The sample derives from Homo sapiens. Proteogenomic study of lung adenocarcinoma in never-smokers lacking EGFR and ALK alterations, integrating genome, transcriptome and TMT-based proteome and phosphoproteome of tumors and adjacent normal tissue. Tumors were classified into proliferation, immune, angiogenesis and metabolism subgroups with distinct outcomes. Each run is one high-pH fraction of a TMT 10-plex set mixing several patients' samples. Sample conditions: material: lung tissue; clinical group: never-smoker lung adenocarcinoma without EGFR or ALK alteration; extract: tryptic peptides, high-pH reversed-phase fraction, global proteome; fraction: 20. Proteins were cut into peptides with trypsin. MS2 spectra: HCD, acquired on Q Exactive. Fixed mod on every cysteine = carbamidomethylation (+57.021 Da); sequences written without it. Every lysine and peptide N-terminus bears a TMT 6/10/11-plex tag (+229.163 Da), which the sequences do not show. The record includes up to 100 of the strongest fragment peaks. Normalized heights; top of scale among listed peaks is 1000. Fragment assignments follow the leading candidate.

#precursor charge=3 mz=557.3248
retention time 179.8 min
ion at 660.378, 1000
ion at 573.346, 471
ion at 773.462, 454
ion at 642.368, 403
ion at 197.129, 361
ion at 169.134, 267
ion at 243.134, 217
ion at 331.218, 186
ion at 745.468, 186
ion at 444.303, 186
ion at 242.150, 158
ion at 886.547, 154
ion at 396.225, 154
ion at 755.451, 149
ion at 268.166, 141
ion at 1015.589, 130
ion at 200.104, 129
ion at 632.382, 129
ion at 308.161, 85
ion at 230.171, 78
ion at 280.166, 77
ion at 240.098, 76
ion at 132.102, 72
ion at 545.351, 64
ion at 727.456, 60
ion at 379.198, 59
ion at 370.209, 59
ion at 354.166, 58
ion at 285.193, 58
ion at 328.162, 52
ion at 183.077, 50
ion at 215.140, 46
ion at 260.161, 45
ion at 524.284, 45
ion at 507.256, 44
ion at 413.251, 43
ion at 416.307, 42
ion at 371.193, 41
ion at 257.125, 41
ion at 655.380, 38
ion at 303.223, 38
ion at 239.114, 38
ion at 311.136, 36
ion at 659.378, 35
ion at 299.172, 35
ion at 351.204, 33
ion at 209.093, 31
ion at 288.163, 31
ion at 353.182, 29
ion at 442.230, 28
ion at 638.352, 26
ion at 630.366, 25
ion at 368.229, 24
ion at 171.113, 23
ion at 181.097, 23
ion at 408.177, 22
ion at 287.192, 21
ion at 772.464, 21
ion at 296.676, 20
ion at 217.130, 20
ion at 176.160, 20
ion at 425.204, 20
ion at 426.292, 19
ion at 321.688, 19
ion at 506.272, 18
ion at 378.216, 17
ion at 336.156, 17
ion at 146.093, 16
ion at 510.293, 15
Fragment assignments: y1 132.10, PV-CO internal 169.13, VA internal 171.11, PV internal 197.13, AQ internal 200.10, intact tag 230.17, y2-H2O 242.15, y2-NH3 243.13, QQ internal 257.13, y2 260.16, PVA internal 268.17, VAQ internal 299.17, a1 303.22, AQQ internal 328.16, b1 331.22, y3-H2O 370.21, y3-NH3 371.19, PVAQ internal 396.23, a2 416.31, b2-H2O 426.29, y4-NH3 442.23, b2 444.30, PVAQQ internal 524.28, a3 545.35, b3 573.35, a4 632.38, y6-NH3 638.35, b4-H2O 642.37, y6 655.38, b4 660.38, a5 745.47, b5-H2O 755.45, b5 773.46, b6 886.55, b7 1015.59
Peptide matches:
  TIESILEPVAQQI (confidence 99%)
Mods: only the fixed ones; Formula: C72[13C]4H129N16[15N]O24; Intensity explained: 82%; Bonds covered: 9 of 12; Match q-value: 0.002; Source protein: Vinculin (VCL, P18206); Protein positions: 8-20; Organism: Homo sapiens; Peptide ends: one end was not made by the enzyme; Order taken from the database: P8-Q11